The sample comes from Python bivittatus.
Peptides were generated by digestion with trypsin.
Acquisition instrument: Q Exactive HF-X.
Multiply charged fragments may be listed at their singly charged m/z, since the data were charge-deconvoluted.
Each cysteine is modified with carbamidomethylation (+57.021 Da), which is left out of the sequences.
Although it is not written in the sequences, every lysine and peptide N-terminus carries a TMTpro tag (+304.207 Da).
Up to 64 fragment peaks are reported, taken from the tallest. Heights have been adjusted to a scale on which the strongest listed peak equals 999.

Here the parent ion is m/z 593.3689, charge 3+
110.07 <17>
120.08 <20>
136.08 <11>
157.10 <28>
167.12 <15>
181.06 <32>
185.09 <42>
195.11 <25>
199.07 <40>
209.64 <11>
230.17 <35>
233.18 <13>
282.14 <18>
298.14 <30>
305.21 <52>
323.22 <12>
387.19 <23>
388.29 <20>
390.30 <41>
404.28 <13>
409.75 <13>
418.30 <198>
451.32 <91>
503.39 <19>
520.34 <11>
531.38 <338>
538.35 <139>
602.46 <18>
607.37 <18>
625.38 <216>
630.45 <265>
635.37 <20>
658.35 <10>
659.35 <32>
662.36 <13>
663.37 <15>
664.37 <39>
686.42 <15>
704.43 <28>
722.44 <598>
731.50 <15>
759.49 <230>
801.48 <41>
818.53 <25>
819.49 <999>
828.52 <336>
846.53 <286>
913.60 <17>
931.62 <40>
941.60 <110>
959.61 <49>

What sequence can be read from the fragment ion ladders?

Precursor m/z 593.3689, charge 3+, neutral mass 1777.085 Da.

The y series goes from the C-terminus, and its starting value is water plus a proton (19.018):
y1 451.32: +432.30 = K(+304.21)
y2 538.35: +87.03 = S
y3 625.38: +87.03 = S
y4 722.44: +97.06 = P
y5 819.49: +97.05 = P
From the final y ion to the full peptide (MH+): 958.60 = residues left unassigned

b series, N-terminal end first, starting from the mass of a proton (1.007):
b1 418.30: +417.29 = L/I with the terminal +304.21
b2 531.38: +113.08 = L/I
b3 630.45: +99.07 = V
b4 759.49: +129.04 = E
b5 846.53: +87.04 = S
b6 959.61: +113.08 = L/I

The matched peptide reads LLVESLPPSSK and has a calculated mass of 1777.085 Da. The steps do not tell L from I, so the letters chosen there are not shown by the ladders.

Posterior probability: 99%
Fragment assignments:
* 157.10 = internal PS-CO
* 167.12 = internal PP-CO
* 185.09 = internal PS
* 195.11 = internal PP
* 282.14 = internal PPS
* 305.21 = intact tag
* 390.30 = a(1)
* 418.30 = b(1)
* 451.32 = y(1)
* 503.39 = a(2)
* 520.34 = y(2)-H2O
* 531.38 = b(2)
* 538.35 = y(2)
* 602.46 = a(3)
* 607.37 = y(3)-H2O
* 625.38 = y(3)
* 630.45 = b(3)
* 704.43 = y(4)-H2O
* 722.44 = y(4)
* 731.50 = a(4)
* 759.49 = b(4)
* 801.48 = y(5)-H2O
* 818.53 = a(5)
* 819.49 = y(5)
* 828.52 = b(5)-H2O
* 846.53 = b(5)
* 931.62 = a(6)
* 941.60 = b(6)-H2O
* 959.61 = b(6)